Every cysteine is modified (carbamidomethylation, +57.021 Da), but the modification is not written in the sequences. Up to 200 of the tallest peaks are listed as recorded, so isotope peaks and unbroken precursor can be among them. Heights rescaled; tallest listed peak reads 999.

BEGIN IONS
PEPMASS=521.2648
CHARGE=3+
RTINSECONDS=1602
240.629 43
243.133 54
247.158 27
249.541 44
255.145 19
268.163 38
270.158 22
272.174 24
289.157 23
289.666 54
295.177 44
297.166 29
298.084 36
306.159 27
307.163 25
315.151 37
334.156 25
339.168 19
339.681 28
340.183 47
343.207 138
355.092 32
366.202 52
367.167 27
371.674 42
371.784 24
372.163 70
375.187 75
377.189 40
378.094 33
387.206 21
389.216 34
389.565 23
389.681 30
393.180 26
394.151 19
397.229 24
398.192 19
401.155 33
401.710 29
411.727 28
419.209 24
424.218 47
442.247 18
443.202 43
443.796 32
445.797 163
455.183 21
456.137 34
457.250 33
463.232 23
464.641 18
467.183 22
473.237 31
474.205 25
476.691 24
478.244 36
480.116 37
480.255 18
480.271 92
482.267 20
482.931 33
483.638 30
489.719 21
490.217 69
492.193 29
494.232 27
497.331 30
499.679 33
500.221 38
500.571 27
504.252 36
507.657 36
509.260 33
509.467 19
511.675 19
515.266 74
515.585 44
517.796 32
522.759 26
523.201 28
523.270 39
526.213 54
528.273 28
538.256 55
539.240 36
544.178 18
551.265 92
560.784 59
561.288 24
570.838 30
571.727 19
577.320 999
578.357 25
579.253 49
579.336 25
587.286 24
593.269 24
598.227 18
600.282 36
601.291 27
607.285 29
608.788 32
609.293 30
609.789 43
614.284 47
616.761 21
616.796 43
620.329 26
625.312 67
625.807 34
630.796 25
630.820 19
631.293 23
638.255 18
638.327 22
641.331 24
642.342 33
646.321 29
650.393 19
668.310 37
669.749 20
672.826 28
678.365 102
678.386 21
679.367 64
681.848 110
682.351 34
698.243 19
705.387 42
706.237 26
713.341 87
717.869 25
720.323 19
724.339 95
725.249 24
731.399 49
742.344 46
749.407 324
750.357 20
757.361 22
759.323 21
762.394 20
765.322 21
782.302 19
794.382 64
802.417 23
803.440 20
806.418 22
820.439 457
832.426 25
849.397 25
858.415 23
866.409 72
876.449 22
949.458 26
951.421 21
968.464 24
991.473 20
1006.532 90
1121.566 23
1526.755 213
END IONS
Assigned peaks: y2 (272.174); y3 (343.207); y4 (480.271); y5 (577.320); y5^2+ (289.157); y6 (678.365); y6^2+ (339.681); y7 (749.407); y8 (820.439); y9 (1006.532); y10^2+ (560.784); y11^2+ (625.312); y12^2+ (681.848); b6 (742.344); y2-NH3 (255.145); y4-NH3 (463.232); y7-H2O (731.399); y7-H2O^2+ (366.202); y8-H2O (802.417); y11-NH3^2+ (616.796); b3-H2O (295.177); b4-H2O (424.218); b5-H2O (538.256); b5-NH3 (539.240); b6-H2O (724.339); b8-H2O (866.409); precursor-H2O^3+ (515.266); precursor-NH3^3+ (515.585); internal-LE (243.133); internal-NWA (372.163); internal-NWAA (443.202); y10^2+ isotope (561.288); y6 isotope (679.367); y12^2+ isotope (682.351)
Leading candidate: QALENWAATPHAPR, probability 0.99
Modifications: none
Theoretical neutral mass: 1560.7797 Da
Matched intensity: 46%
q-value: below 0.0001
Protein match: CHASE2 membrane receptor (CCNA_00635, A0A0H3C5X1)
Species: Caulobacter vibrioides
Observed mass: 1560.773 Da
Order not fixed by the main ion series: Q1-A2, P13-R14

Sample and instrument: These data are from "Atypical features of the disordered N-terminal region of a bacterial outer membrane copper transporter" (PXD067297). Species sampled: Caulobacter vibrioides NA1000. Recorded for this sample: strain: NA1000; medium: PYE. Protease for the digest: trypsin. MS instrument: timsTOF Pro.